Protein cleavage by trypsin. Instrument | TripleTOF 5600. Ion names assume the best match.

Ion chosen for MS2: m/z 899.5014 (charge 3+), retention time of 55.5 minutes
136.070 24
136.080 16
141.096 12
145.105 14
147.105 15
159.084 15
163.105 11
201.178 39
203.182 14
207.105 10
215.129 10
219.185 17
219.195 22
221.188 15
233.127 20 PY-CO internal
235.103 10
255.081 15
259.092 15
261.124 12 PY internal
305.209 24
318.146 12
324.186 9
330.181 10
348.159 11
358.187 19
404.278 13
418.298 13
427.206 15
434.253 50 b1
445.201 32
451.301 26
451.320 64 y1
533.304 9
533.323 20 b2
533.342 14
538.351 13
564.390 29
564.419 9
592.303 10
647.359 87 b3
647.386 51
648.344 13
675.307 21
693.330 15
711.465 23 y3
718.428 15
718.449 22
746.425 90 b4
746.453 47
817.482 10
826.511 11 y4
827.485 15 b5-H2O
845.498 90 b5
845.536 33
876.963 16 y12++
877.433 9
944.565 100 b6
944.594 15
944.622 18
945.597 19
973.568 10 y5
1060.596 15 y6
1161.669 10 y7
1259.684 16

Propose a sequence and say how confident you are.
[iTRAQ8plex]-EVNVVVPPYSFTSFDFLK[iTRAQ8plex]
Match confidence: very strong
Could also be: none in contention

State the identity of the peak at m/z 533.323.
The signal at m/z 533.323 is annotated b2: the first 2 residues (EV), charge 1+.

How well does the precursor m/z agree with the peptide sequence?
The m/z calculates to 899.4980, so the error is +3.7 ppm.

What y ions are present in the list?
y1, y3, y4, y5, y6, y7 and y12.

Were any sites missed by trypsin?
None were missed.